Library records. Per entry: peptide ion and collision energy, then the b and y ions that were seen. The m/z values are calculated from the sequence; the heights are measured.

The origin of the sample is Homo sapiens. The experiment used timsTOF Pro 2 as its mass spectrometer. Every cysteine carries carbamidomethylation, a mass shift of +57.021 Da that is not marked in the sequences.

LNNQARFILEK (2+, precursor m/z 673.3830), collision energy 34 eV
276.155  695 "y2";
342.177  357 "b3";
389.239  500 "y3";
502.324  513 "y4";
541.273  435 "b5";
649.392  545 "y5";
697.374  526 "b6";
805.493  688 "y6";
844.442  351 "b7";
876.530  571 "y7";
957.526  571 "b8";
1004.589  1000 "y8";
1070.611  370 "b9";
1118.632  344 "y9";
1199.653  701 "b10";
1232.675  520 "y10"

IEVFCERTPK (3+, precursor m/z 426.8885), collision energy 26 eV
395.697  458 "y6 2+";
469.232  407 "y7 2+";
501.314  313 "y4";
518.766  444 "y8 2+";
566.776  394 "b9 2+";
583.287  657 "y9 2+";
630.357  276 "y5";
790.388  1000 "y6";
937.456  290 "y7"

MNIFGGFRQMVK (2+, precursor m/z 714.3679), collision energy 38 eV
246.091  282 "b2";
359.175  103 "b3";
661.381  404 "y5";
808.450  347 "y6";
922.493  1000 "y8";
1069.561  418 "y9";
1182.555  469 "b10"

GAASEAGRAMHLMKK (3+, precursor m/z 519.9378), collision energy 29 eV
406.248  164 "y3";
519.332  343 "y4";
520.241  246 "b11 2+";
536.299  246 "y9 2+";
571.818  246 "y10 2+";
636.339  343 "y11 2+";
656.391  181 "y5";
679.855  536 "y12 2+";
715.374  1000 "y13 2+";
771.374  283 "b9";
902.415  184 "b10";
1039.474  176 "b11";
1071.591  65 "y9"

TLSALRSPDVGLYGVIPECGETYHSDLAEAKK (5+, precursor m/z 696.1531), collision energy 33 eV
475.287  493 "y4";
486.292  387 "b5";
520.790  854 "b10 2+";
549.301  626 "b11 2+";
581.299  360 "y10 2+";
605.843  400 "b12 2+";
687.375  573 "b13 2+";
696.344  707 "y12 2+";
715.886  1000 "b14 2+";
729.425  646 "b7";
774.436  160 "y7";
804.870  473 "y14 2+";
861.468  660 "y8";
917.917  553 "y16 2+";
998.527  180 "y9";
1040.573  387 "b10";
1097.595  586 "b11";
1134.036  720 "y20 2+";
1161.590  313 "y10";
1210.679  67 "b12";
1262.638  307 "y11"

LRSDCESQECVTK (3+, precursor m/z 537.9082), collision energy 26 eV
248.160  778 "y2";
347.229  291 "y3";
381.166  601 "b6 2+";
424.682  722 "b7 2+";
426.200  386 "y7 2+";
472.251  671 "b4";
507.260  747 "y4";
632.282  1000 "b5";
636.302  658 "y5";
761.325  380 "b6";
764.361  70 "y6";
848.357  190 "b7";
851.393  361 "y7";
976.415  519 "b8";
980.435  671 "y8";
1105.458  234 "b9"

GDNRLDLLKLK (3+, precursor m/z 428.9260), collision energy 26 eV
260.197  423 "y2";
365.247  602 "y6 2+";
388.292  318 "y3";
443.200  224 "b4";
501.376  196 "y4";
513.291  549 "b9 2+";
556.861  692 "y9 2+";
569.833  346 "b10 2+";
614.375  388 "y10 2+";
614.460  276 "y5";
671.311  1000 "b6";
729.487  161 "y6";
784.395  290 "b7";
897.479  259 "b8"